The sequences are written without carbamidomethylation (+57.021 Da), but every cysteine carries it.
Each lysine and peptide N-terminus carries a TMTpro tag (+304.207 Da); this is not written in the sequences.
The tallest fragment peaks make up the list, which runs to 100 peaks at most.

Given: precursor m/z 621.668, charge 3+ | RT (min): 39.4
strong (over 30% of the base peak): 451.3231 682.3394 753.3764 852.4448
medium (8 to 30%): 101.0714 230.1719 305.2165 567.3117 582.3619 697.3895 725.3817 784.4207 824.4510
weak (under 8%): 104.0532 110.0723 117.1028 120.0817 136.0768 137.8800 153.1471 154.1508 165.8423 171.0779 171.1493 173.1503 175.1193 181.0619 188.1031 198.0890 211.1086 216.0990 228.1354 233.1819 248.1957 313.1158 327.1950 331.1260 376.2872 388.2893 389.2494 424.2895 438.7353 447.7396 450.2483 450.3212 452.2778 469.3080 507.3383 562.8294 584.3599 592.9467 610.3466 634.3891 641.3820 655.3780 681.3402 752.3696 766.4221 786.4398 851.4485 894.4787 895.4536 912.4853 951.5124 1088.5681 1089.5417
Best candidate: FDDAVVQSDMK (confidence 0.99)
Modified residues: only the fixed ones
Matched intensity: 80%
Cleavages seen: 9 of 10
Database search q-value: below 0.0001
Protein: Heat shock cognate 71 kDa protein (Hspa8, P63017)
Protein's organism: Mus musculus
Order taken from the database: F1-D2
Annotation: 451.3231 y1 +K; 582.3619 y2 +M; 697.3895 y3 +D; 784.4207 y4 +S; 912.4853 y5 +Q; 567.3117 b2 +FD; 682.3394 b3 +D; 753.3764 b4 +A; 852.4448 b5 +V; 951.5124 b6 +V; 894.4787 y5-18; 895.4536 y5-17; 447.7396 y5-18^2+; 424.2895 a1; 725.3817 a4; 824.4510 a5; 188.1031 int QS-28; 198.0890 int QS-18; 216.0990 int QS; 228.1354 int VQ; 313.1158 int QSD-18; 331.1260 int QSD; 101.0714 imm. Q; 104.0532 imm. M; 120.0817 imm. F; 305.2165 cleaved tag

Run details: The sample under study is from Mus musculus. Sample conditions: material: medial prefrontal cortex. The digesting enzyme was trypsin. The measurements were made on Orbitrap Fusion Lumos.